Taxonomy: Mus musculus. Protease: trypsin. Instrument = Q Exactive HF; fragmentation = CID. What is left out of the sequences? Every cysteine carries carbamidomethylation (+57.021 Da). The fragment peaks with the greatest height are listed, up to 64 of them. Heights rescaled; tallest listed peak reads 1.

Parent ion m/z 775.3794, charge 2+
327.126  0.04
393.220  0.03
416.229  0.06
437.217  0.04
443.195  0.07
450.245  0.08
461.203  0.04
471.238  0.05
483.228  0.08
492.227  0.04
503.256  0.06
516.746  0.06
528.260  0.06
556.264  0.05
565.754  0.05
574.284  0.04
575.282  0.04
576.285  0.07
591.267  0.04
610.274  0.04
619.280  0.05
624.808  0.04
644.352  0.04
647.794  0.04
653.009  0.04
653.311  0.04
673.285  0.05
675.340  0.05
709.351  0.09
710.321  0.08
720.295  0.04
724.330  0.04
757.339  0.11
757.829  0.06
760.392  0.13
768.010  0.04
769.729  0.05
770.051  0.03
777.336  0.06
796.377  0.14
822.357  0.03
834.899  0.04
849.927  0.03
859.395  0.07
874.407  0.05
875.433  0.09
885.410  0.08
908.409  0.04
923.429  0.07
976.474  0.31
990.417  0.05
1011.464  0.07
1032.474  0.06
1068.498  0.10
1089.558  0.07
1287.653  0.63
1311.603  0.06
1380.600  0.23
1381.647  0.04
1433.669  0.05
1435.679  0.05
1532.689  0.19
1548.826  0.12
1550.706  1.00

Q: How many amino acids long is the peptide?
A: Length: 15 residues.

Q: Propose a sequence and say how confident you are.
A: FDPTITDGSLSGPSR
Conf.: near certain, 99%
Other possibilities: none

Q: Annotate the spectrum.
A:
416.229,y4
443.195,b4-H2O
461.203,b4
503.256,y5
574.284,b5
675.340,b6
760.392,y8
875.433,y9
976.474,y10
1089.558,y11
1287.653,y13